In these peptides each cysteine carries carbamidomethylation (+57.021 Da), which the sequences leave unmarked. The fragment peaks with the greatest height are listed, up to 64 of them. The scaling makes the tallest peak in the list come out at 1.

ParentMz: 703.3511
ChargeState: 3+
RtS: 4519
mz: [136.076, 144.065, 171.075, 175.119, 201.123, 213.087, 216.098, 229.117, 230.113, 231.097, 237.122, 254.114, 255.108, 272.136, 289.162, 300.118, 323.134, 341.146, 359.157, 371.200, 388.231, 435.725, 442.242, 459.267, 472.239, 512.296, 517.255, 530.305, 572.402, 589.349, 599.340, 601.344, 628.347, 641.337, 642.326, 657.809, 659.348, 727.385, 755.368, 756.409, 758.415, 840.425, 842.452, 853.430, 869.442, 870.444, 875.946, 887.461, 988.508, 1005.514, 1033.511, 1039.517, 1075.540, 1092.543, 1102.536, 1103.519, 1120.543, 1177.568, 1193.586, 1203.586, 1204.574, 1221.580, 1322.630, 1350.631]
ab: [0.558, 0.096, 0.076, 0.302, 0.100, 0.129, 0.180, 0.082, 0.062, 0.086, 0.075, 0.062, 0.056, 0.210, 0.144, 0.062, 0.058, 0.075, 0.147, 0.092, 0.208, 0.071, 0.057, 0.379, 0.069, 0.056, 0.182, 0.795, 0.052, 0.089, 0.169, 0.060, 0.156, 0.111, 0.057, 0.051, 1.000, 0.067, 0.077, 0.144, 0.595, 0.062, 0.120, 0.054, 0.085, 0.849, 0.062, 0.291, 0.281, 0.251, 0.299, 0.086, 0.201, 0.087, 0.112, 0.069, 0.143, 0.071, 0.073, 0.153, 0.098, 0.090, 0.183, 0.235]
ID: [+42.0106]-TSQIRQNYSTEVEAAVNR [0.99]
Calculated monoisotopic mass: 2107.0294 Da
Matched intensity: 87%
Bond coverage: 17 of 17
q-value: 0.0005
Observed mass: 2107.031 Da
Labelled peaks: 136.076 = imm(Y), 144.065 = b1, 175.119 = y1, 201.123 = EV-CO internal, 213.087 = b2-H2O, 216.098 = SQ internal, 229.117 = EV internal, 231.097 = b2, 272.136 = y2-NH3, 289.162 = y2, 341.146 = b3-H2O, 359.157 = b3, 371.200 = y3-NH3, 388.231 = y3, 435.725 = b7++, 442.242 = y4-NH3, 459.267 = y4, 472.239 = b4, 512.296 = IRQN internal, 517.255 = b8++, 530.305 = y5, 628.347 = b5, 641.337 = y6-H2O, 642.326 = y6-NH3, 659.348 = y6, 756.409 = b6, 758.415 = y7, 842.452 = a7, 869.442 = y8-H2O, 870.444 = b7, 887.461 = y8, 988.508 = y9, 1005.514 = a8, 1033.511 = b8, 1075.540 = y10, 1092.543 = a9, 1102.536 = b9-H2O, 1103.519 = b9-NH3, 1120.543 = b9, 1193.586 = a10, 1203.586 = b10-H2O, 1221.580 = b10, 1322.630 = a11, 1350.631 = b11

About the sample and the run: Material from Mus musculus was analysed. Conditions of this sample: strain: C57BL/6; material: primary cortical neurons (embryonic, 7 days in vitro); medium: neurobasal medium with B27; extract: N-terminal peptide enrichment (TAILS); fraction: fraction 2. Digestion of the proteins employed trypsin. Fragmentation was carried out by HCD, with LTQ Orbitrap as the instrument.